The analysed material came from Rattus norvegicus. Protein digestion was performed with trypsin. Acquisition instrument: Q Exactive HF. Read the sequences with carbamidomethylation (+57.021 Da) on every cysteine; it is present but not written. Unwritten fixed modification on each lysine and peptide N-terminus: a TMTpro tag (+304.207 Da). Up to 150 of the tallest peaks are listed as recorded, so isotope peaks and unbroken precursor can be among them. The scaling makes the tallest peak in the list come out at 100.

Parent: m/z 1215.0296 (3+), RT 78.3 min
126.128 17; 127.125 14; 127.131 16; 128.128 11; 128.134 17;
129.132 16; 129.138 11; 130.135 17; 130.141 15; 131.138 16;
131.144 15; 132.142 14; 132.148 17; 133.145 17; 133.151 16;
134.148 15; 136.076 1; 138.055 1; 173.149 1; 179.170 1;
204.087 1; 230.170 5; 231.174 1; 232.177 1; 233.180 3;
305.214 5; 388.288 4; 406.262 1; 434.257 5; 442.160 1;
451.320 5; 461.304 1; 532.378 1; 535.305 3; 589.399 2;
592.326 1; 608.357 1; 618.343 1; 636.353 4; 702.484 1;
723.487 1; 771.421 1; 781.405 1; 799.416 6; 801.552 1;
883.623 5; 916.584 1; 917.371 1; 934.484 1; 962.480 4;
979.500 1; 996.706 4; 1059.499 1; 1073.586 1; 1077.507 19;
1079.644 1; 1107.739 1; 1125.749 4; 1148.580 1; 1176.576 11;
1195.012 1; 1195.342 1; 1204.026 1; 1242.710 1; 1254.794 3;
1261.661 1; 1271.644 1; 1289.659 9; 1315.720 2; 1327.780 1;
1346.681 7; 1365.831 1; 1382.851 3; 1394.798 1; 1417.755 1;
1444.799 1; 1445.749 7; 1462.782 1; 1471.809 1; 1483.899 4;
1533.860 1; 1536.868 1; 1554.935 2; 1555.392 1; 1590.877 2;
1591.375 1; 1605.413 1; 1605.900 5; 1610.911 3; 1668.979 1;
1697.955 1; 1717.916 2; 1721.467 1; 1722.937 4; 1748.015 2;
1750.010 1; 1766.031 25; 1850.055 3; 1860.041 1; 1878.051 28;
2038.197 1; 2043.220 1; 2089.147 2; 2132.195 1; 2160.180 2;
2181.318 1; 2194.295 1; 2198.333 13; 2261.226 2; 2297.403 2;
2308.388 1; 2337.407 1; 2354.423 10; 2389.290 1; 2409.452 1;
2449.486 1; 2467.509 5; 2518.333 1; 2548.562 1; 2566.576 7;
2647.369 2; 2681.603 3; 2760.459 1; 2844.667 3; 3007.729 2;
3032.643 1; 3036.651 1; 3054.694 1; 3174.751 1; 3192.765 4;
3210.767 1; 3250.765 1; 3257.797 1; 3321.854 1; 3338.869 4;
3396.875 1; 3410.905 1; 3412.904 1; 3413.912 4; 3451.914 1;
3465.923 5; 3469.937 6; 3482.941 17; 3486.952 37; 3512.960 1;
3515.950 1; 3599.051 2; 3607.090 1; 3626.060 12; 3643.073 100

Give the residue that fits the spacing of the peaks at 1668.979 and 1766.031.
Between the peaks lies a gap of 97.052, matching proline (P), for which the residue mass is 97.053.

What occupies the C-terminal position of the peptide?
Residue: lysine (K).

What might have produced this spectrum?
{"ETTYYDVLGVKPNATQEELKK": 0.99}

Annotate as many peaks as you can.
451.320: y1 +K, 883.623: y2 +K, 996.706: y3 +L, 1125.749: y4 +E, 1254.794: y5 +E, 1382.851: y6 +Q, 1483.899: y7 +T, 1554.935: y8 +A, 1668.979: y9 +N, 1766.031: y10 +P, 2198.333: y11 +K, 2297.403: y12 +V, 2354.423: y13 +G, 2467.509: y14 +L, 2566.576: y15 +V, 2681.603: y16 +D, 2844.667: y17 +Y, 3007.729: y18 +Y, 1605.413: y20²⁺ +TT, 434.257: b1 +E, 535.305: b2 +T, 636.353: b3 +T, 799.416: b4 +Y, 962.480: b5 +Y, 1077.507: b6 +D, 1176.576: b7 +V, 1289.659: b8 +L, 1346.681: b9 +G, 1445.749: b10 +V, 1878.051: b11 +K, 2089.147: b13 +PN, 2160.180: b14 +A, 2261.226: b15 +T, 2389.290: b16 +Q, 2518.333: b17 +E, 2647.369: b18 +E, 2760.459: b19 +L, 3192.765: b20 +K, 1107.739: y4-H2O, 1365.831: y6-NH3, 1748.015: y10-H2O, 2181.318: y11-NH3, 2337.407: y13-NH3, 2449.486: y14-H2O, 2548.562: y15-H2O, 618.343: b3-H2O, 781.405: b4-H2O, 1059.499: b6-H2O, 1271.644: b8-H2O, 1860.041: b11-H2O, 3174.751: b20-H2O, 406.262: a1, 608.357: a3, 771.421: a4, 934.484: a5, 1148.580: a7, 1261.661: a8, 1417.755: a10, 1850.055: a11, 2132.195: a14, 3643.073: precursor, 442.160: int YYD, 532.378: int VK, 589.399: int GVK, 702.484: int LGVK, 136.076: immonium Y, 305.214: tag ion, 126.128: reporter ion, 127.125: reporter ion, 127.131: reporter ion, 128.128: reporter ion, 128.134: reporter ion, 129.132: reporter ion, 129.138: reporter ion, 130.135: reporter ion, 130.141: reporter ion, 131.138: reporter ion, 131.144: reporter ion, 132.142: reporter ion, 132.148: reporter ion, 133.145: reporter ion, 133.151: reporter ion, 134.148: reporter ion